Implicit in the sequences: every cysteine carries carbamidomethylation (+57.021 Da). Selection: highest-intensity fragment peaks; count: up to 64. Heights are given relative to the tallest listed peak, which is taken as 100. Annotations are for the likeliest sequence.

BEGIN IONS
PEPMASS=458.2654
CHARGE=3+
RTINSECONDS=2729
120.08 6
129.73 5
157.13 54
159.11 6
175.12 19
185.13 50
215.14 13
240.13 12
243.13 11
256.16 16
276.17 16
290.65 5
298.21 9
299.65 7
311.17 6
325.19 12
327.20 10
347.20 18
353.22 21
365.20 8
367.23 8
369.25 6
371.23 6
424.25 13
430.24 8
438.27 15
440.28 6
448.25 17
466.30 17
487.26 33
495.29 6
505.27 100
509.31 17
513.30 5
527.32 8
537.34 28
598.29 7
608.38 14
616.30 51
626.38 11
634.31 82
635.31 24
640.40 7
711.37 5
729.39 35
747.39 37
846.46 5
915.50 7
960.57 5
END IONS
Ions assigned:
y1 +R: 175.12
y2 +T: 276.17
y3 +A: 347.20
y4 +T: 448.25
y5 +G: 505.27
y6 +E: 634.31
y7 +L: 747.39
y8 +V: 846.46
b2 +LA: 185.13
b3 +L: 298.21
b4 +A: 369.25
b5 +A: 440.28
b6 +S: 527.32
b7 +V: 626.38
y4-H2O: 430.24
y5-H2O: 487.26
y6-H2O: 616.30
y7-H2O: 729.39
y7-H2O^2+: 365.20
y9-H2O: 915.50
b6-H2O: 509.31
b7-H2O: 608.38
a2: 157.13
internal LE-CO: 215.14
internal LE: 243.13
internal ALA: 256.16
internal ALAA: 327.20
internal ASVL: 371.23
Peptide: LALAASVLEGTATR (confidence 0.99)
Mods: none
Formula: C59H105N17O20
Calculated mass: 1371.7722 Da
Cleavages seen: 12 of 13
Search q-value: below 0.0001
Residues the ladder does not order: L1-A2

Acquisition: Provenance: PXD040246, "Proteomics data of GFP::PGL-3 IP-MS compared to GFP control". The material is from Caenorhabditis elegans. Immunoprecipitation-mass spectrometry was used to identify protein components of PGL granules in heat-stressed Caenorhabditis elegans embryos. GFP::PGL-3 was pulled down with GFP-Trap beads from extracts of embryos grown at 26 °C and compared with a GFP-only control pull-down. Digestion protease: trypsin. Acquired on Orbitrap Exploris 480 with HCD.